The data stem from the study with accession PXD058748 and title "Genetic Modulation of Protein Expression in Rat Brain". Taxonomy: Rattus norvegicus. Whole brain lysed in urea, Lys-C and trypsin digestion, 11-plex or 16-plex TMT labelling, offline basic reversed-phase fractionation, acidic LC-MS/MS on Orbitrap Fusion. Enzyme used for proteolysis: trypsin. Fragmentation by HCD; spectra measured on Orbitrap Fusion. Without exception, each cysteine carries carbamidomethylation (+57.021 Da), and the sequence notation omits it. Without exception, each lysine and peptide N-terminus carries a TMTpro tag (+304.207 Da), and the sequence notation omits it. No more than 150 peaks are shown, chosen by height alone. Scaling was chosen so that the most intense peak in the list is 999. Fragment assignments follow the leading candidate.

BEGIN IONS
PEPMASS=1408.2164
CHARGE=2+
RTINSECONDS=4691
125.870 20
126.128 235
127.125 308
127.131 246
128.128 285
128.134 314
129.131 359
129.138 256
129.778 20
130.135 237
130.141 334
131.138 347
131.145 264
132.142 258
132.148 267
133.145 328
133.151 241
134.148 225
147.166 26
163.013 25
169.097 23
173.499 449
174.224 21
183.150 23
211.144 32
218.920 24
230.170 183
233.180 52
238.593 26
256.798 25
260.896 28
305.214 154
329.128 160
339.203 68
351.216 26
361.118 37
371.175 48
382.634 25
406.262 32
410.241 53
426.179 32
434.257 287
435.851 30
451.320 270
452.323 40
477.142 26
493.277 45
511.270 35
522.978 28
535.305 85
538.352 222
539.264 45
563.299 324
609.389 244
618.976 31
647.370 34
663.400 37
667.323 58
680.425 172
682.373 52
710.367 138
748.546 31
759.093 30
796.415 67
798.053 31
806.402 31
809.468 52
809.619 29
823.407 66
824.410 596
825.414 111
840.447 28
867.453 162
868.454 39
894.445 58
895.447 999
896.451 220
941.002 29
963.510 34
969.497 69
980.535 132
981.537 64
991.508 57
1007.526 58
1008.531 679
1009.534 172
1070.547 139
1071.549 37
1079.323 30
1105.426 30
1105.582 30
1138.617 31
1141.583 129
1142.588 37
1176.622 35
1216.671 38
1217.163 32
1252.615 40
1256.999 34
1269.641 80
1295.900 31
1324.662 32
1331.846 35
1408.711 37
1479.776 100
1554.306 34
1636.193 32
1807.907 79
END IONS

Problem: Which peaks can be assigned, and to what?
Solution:
451.320	y1
538.352	y2
609.389	y3
680.425	y4
809.468	y5
969.497	y6
1070.547	y7
1141.583	y8
1269.641	y9
1479.776	y11
1807.907	y14
434.257	b1
563.299	b2
710.367	b3
824.410	b4
895.447	b5
1008.531	b6
1105.582	b7
1176.622	b8
663.400	y4-NH3
1252.615	y9-NH3
806.402	b4-H2O
991.508	b6-NH3
406.262	a1
535.305	a2
682.373	a3
796.415	a4
867.453	a5
980.535	a6
169.097	PA internal
183.150	LP-CO internal
211.144	LP internal
329.128	PAC internal
339.203	PIQ internal
361.118	CEA internal
371.175	CPI internal
410.241	PIQA internal
426.179	PACP internal
539.264	PACPI internal
667.323	PACPIQ internal
305.214	tag ion
126.128	reporter
127.125	reporter
127.131	reporter
128.128	reporter
128.134	reporter
129.131	reporter
129.138	reporter
130.135	reporter
130.141	reporter
131.138	reporter
131.145	reporter
132.142	reporter
132.148	reporter
133.145	reporter
133.151	reporter
134.148	reporter
452.323	y1 iso1
825.414	b4 iso1
868.454	a5 iso1
896.451	b5 iso1
981.537	a6 iso1
1009.534	b6 iso1
1071.549	y7 iso1
1142.588	y8 iso1

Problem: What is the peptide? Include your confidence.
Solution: EEFNALPACPIQATCEAASK, probability 99%

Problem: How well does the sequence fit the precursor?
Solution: From the calculated m/z, 1408.2161, an error of +0.2 ppm follows.

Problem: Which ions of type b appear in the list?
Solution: b1, b2, b3, b4, b5, b6, b7 and b8.

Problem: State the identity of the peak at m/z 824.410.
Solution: For m/z 824.410, the assignment is b4: the first 4 residues (EEFN), charge 1+.

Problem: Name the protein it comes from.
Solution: Receptor-type tyrosine-protein phosphatase alpha (Ptpra, Q03348), residues 237 to 256 (not unique: other genes encoding it, 1).